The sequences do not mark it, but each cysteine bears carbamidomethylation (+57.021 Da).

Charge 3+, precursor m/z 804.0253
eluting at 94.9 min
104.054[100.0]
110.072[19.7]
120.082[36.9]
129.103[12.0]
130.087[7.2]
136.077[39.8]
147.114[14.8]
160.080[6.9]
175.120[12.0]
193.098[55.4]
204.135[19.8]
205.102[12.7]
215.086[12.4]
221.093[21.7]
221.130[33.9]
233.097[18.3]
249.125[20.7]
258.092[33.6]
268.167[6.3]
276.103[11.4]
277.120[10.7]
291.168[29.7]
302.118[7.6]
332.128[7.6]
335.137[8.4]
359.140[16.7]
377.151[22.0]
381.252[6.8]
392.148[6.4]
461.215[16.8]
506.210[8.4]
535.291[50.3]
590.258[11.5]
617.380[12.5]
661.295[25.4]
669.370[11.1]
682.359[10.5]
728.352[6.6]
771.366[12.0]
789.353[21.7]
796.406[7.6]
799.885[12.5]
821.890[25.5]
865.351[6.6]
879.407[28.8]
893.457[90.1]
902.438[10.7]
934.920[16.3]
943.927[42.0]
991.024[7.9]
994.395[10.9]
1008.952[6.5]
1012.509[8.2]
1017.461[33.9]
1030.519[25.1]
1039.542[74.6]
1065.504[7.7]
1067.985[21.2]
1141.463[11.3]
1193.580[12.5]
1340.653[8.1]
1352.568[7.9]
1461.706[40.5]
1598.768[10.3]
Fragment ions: y1+ +K = 147.114 | y2+ +G = 204.135 | y3+ +S = 291.168 | y5+ +PF = 535.291 | y6+ +F = 682.359 | y7+ +N = 796.406 | y8+ +P = 893.457 | y9+ +H = 1030.519 | y10+ +Y = 1193.580 | y11+ +F = 1340.653 | y13++ +SN = 771.366 | y14++ +T = 821.890 | y15++ +D = 879.407 | y16++ +E = 943.927 | y17++ +F = 1017.461 | y18++ +T = 1067.985 | b3+ +GSM = 276.103 | b4+ +T = 377.151 | y1-H2O+ = 129.103 | y1-NH3+ = 130.087 | y9-H2O+ = 1012.509 | y16-H2O++ = 934.920 | y17-NH3++ = 1008.952 | b3-H2O+ = 258.092 | b4-H2O+ = 359.140 | b5-H2O+ = 506.210 | internal-MT-CO = 205.102 | internal-MT-H2O = 215.086 | internal-TF-CO = 221.130 | internal-MT = 233.097 | internal-TF = 249.125 | internal-FE = 277.120 | internal-FED = 392.148 | Imm-M = 104.054 | Imm-H = 110.072 | Imm-F = 120.082 | Imm-Y = 136.077
ID: GSMTFEDTSNFYHPNFPFSGK, near certain, 99%
Modifications: none; Matched intensity: 67%; Backbone bonds with an ion: 16 of 20; Observed mass: 2409.054 Da

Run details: Organism(s): Homo sapiens. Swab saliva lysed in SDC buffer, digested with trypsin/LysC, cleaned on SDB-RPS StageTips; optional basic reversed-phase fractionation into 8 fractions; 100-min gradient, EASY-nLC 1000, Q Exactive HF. Conditions of this sample: material: saliva; clinical group: healthy; fraction: 7. MS/MS fragmentation: HCD.